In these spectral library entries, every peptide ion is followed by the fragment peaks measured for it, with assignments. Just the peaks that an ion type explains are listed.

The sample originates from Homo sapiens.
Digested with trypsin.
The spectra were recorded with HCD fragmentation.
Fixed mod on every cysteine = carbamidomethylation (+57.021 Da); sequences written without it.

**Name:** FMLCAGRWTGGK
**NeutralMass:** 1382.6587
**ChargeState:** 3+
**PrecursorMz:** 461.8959
|| m/z || Intensität || Zuordnung ||
|| 101.071 || 6 || int. AG-CO ||
|| 104.053 || 8 || Imm-M ||
|| 120.081 || 100 || Imm-F ||
|| 129.065 || 4 || int. AG ||
|| 129.102 || 27 || y1-H2O+ ||
|| 130.086 || 8 || y1-NH3+ ||
|| 133.043 || 5 || Imm-C(cam) ||
|| 147.112 || 15 || y1+ ||
|| 159.091 || 11 || Imm-W ||
|| 251.121 || 33 || a2+ ||
|| 261.154 || 4 || y3+ ||
|| 274.122 || 5 || int. LC ||
|| 279.116 || 8 || b2+ ||
|| 416.725 || 6 || y8++ ||
|| 496.739 || 24 || y9++ ||
|| 553.281 || 45 || y10++ ||
|| 618.802 || 14 || y11++ ||
|| 761.411 || 5 || y7+ ||
|| 832.444 || 12 || y8+ ||
|| 992.466 || 8 || y9+ ||
$$$$
P(correct): 0.99

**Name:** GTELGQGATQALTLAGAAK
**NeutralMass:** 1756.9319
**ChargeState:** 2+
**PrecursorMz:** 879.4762
|| m/z || Intensität || Zuordnung ||
|| 129.103 || 7 || y1-H2O+ ||
|| 130.087 || 7 || y1-NH3+ ||
|| 141.066 || 15 || b2-H2O+ ||
|| 159.077 || 13 || b2+ ||
|| 218.151 || 9 || y2+ ||
|| 270.108 || 71 || b3-H2O+ ||
|| 288.120 || 45 || b3+ ||
|| 346.208 || 19 || y4+ ||
|| 417.247 || 41 || y5+ ||
|| 440.210 || 11 || b5-H2O+ ||
|| 530.331 || 12 || y6+ ||
|| 568.277 || 16 || b6-H2O+ ||
|| 631.378 || 43 || y7+ ||
|| 744.462 || 18 || y8+ ||
|| 815.503 || 15 || y9+ ||
|| 943.558 || 20 || y10+ ||
|| 1044.619 || 58 || y11+ ||
|| 1115.654 || 19 || y12+ ||
|| 1172.661 || 100 || y13+ ||
|| 1300.729 || 17 || y14+ ||
|| 1357.739 || 54 || y15+ ||
$$$$
P(correct): 0.99

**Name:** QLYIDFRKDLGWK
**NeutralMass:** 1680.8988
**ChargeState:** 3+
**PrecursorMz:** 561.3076
|| m/z || Intensität || Zuordnung ||
|| 120.081 || 5 || Imm-F ||
|| 129.103 || 20 || y1-H2O+ ||
|| 130.087 || 14 || y1-NH3+ ||
|| 136.076 || 56 || Imm-Y ||
|| 147.113 || 20 || y1+ ||
|| 159.092 || 8 || Imm-W ||
|| 214.156 || 22 || a2+ ||
|| 224.140 || 17 || b2-H2O+ ||
|| 225.123 || 4 || b2-NH3+ ||
|| 242.151 || 5 || b2+ ||
|| 249.160 || 19 || int. LY-CO ||
|| 277.155 || 4 || int. LY ||
|| 333.193 || 8 || y2+ ||
|| 387.204 || 8 || b3-H2O+ ||
|| 388.185 || 7 || b3-NH3+ ||
|| 390.214 || 6 || y3+ ||
|| 480.928 || 7 || y11+++ ||
|| 481.260 || 8 || y11+++ isotope ||
|| 500.289 || 4 || b4-H2O+ ||
|| 503.299 || 24 || y4+ ||
|| 516.293 || 6 || y8-H2O++ ||
|| 525.300 || 100 || y8++ ||
|| 547.300 || 11 || int. DFRK ||
|| 555.305 || 45 || precursor-H2O+++ ||
|| 555.638 || 56 || precursor-NH3+++ ||
|| 573.808 || 4 || y9-H2O++ ||
|| 574.305 || 5 || y9-NH3++ ||
|| 581.311 || 5 || b9-H2O++ ||
|| 581.803 || 6 || b9-NH3++ ||
|| 582.813 || 50 || y9++ ||
|| 615.315 || 34 || b5-H2O+ ||
|| 639.356 || 39 || y10++ ||
|| 666.363 || 4 || b11-H2O++ ||
|| 711.880 || 7 || y11-H2O++ ||
|| 720.887 || 64 || y11++ ||
|| 759.401 || 7 || b12-H2O++ ||
|| 768.429 || 35 || y12-H2O++ ||
|| 777.426 || 8 || y12++ ||
$$$$
P(correct): 0.99

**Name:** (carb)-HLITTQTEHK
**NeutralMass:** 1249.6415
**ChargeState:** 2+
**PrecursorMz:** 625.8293
|| m/z || Intensität || Zuordnung ||
|| 129.102 || 17 || y1-H2O+ ||
|| 147.112 || 8 || y1+ ||
|| 153.077 || 36 || a1+ ||
|| 181.072 || 54 || b1+ ||
|| 266.161 || 23 || a2+ ||
|| 284.171 || 23 || y2+ ||
|| 294.155 || 59 || b2+ ||
|| 407.240 || 8 || b3+ ||
|| 514.258 || 21 || y4+ ||
|| 617.315 || 40 || precursor-NH3++ ||
|| 743.364 || 27 || y6+ ||
|| 826.402 || 6 || y7-H2O+ ||
|| 844.414 || 100 || y7+ ||
|| 939.494 || 7 || y8-H2O+ ||
|| 957.498 || 89 || y8+ ||
|| 1070.577 || 39 || y9+ ||
$$$$
P(correct): 0.99

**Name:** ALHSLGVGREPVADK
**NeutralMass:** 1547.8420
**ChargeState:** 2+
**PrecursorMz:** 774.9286
|| m/z || Intensität || Zuordnung ||
|| 129.102 || 36 || y1-H2O+ ||
|| 130.086 || 20 || y1-NH3+ ||
|| 147.113 || 49 || y1+ ||
|| 157.133 || 13 || a2+ ||
|| 225.098 || 36 || int. HS ||
|| 262.139 || 25 || y2+ ||
|| 304.176 || 26 || b3-H2O+ ||
|| 322.187 || 100 || b3+ ||
|| 333.176 || 37 || y3+ ||
|| 338.182 || 10 || int. LHS ||
|| 391.208 || 29 || b4-H2O+ ||
|| 409.218 || 49 || b4+ ||
|| 504.291 || 21 || b5-H2O+ ||
|| 529.298 || 22 || y5+ ||
|| 579.323 || 10 || b6+ ||
|| 673.861 || 34 || y13-H2O++ ||
|| 682.866 || 69 || y13++ ||
|| 701.876 || 10 || b14++ ||
|| 871.465 || 16 || y8+ ||
|| 970.530 || 14 || y9+ ||
|| 1099.598 || 17 || b11-H2O+ ||
$$$$
P(correct): 0.99